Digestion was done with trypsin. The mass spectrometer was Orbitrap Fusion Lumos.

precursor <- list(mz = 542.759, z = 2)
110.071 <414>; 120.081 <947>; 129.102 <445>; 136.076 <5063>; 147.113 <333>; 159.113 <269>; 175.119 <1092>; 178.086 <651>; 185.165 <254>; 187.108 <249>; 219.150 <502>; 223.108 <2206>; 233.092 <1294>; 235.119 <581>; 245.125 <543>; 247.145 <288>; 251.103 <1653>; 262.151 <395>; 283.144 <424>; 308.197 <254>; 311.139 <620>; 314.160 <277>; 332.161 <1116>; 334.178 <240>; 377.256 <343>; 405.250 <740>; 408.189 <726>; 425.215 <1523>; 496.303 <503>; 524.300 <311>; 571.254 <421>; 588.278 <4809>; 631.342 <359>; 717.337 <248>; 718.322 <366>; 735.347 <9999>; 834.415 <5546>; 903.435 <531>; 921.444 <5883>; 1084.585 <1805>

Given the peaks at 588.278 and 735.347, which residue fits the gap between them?
The match is phenylalanine (F): gap 147.069, residue mass 147.068.

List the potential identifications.
YSVFYYSR [0.99]

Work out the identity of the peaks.
Imm-F: 120.081
Imm-Y: 136.076
internal SV-CO: 159.113
y1: 175.119
internal SV: 187.108
internal VF-CO: 219.150
a2: 223.108
b2-H2O: 233.092
y2-NH3: 245.125
internal VF: 247.145
b2: 251.103
y2: 262.151
internal FY-CO: 283.144
internal FY: 311.139
b3-H2O: 332.161
internal SVF: 334.178
y3-NH3: 408.189
y3: 425.215
y4-NH3: 571.254
y4: 588.278
y5-H2O: 717.337
y5-NH3: 718.322
y5: 735.347
y6: 834.415
y7-H2O: 903.435
y7: 921.444